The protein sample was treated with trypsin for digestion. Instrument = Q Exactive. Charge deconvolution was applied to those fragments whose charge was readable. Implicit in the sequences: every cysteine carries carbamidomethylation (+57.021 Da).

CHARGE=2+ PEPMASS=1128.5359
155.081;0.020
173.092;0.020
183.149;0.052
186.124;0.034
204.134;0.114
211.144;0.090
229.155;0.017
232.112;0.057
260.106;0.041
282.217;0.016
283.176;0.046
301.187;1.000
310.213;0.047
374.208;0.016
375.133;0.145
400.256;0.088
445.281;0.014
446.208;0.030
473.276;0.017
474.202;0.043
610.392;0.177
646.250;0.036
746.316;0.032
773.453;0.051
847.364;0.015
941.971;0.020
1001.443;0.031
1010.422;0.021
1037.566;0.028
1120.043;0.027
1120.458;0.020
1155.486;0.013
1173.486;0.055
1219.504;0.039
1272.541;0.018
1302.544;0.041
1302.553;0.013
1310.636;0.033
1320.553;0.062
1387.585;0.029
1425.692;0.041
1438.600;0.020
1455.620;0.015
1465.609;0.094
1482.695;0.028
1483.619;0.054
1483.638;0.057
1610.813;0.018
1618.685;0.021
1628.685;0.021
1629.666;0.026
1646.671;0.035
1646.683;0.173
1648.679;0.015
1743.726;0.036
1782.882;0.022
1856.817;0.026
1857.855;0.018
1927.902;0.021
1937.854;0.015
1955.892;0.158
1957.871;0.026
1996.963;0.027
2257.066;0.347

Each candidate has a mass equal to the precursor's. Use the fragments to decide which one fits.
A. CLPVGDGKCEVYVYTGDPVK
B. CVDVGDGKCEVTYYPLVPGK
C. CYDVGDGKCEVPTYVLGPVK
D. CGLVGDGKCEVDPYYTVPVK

B = CVDVGDGKCEVTYYPLVPGK.

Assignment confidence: high
Annotation:
y3+ 301.187
y6+ 610.392
b14+ 1646.683
b17+ 1955.892
b3+ 375.133
y2+ 204.134
b13-H2O+ 1465.609
int. PL 211.144
y4+ 400.256
b12+ 1320.553
a2+ 232.112
b13+ 1483.619
int. PL-CO 183.149
y7+ 773.453
int. PLV 310.213
y3-H2O+ 283.176
b4+ 474.202
b2+ 260.106
b12-H2O+ 1302.544
b11+ 1219.504
b6+ 646.250
b15+ 1743.726
y2-H2O+ 186.124
a4+ 446.208
y9+ 1037.566
y18+ 1996.963
b16+ 1856.817
b14-NH3+ 1629.666
y16+ 1782.882
a14+ 1618.685
a17+ 1927.902
b14-H2O+ 1628.685
int. PG 155.081
y14+ 1610.813
int. YPLV 473.276
int. YPL 374.208
a13+ 1455.620